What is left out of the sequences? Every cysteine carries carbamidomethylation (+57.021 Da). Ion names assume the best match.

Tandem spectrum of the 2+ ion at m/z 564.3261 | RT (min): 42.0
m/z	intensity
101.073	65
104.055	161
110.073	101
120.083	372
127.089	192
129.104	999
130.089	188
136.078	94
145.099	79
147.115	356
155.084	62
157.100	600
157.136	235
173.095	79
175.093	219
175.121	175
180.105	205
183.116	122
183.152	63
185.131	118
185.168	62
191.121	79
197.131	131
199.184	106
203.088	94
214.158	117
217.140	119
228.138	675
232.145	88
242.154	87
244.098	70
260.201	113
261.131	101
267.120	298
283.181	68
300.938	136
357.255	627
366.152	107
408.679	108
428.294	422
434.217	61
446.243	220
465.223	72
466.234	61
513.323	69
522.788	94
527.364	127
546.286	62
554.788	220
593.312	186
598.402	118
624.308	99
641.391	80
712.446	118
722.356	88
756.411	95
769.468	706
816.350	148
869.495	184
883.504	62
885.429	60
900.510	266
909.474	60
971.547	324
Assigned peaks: immonium M (104.055), a2 (129.104), y1-NH3 (130.089), y1 (147.115), b2 (157.100), int AM-CO (175.093), int AM (203.088), b3 (228.138), int AVA (242.154), y2 (260.201), y3 (357.255), y4 (428.294), y5 (527.364), y6 (598.402), y7 (712.446), y8 (769.468), y9 (900.510), y10 (971.547)
Call: GVAMGNAVAPLK
Reliability: almost certain, 99%
Alternative assignments: nothing close
Calculated mass: 1126.6169 Da
Share of listed intensity explained: 53%
Backbone bonds with an ion: 10 of 11
From protein: Cof-type HAD-IIB family hydrolase (BTBSAS_40132, A0A1D2KMY5)
Species: Brochothrix thermosphacta
Neutral mass: 1126.638 Da
Residues whose order the peaks leave open: G1-V2

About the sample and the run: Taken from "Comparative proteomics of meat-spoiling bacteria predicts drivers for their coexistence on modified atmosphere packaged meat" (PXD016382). Recorded for this sample: material: bacterial cells; medium: meat simulation medium; time: exponential growth phase. Digestion: trypsin. How were the spectra acquired? On Q Exactive HF-X, using HCD.